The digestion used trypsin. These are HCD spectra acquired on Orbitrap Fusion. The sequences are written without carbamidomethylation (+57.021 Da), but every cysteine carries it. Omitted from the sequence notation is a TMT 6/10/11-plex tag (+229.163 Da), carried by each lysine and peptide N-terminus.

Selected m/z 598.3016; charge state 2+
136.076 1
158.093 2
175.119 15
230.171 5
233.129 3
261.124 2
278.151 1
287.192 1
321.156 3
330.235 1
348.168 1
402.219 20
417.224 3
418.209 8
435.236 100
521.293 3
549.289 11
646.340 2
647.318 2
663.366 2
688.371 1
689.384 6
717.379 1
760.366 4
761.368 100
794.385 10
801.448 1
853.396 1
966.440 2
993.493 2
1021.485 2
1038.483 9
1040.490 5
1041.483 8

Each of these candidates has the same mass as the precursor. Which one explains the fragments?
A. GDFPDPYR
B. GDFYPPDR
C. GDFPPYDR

A (GDFPDPYR). Matches (b and y ions) = 10 for A, 7 for B and 8 for C.

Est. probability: 99%
Fragment ions:
| m/z | ion |
|---|---|
| 175.12 | y1 |
| 435.24 | y3 |
| 647.32 | y5 |
| 794.39 | y6 |
| 287.19 | b1 |
| 402.22 | b2 |
| 549.29 | b3 |
| 646.34 | b4 |
| 761.37 | b5 |
| 1021.49 | b7 |
| 158.09 | y1-NH3 |
| 321.16 | y2-NH3 |
| 417.22 | y3-H2O |
| 418.21 | y3-NH3 |
| 521.29 | a3 |
| 993.49 | a7 |
| 233.13 | PY-CO internal |
| 261.12 | PY internal |
| 136.08 | immonium Y |
| 230.17 | whole tag |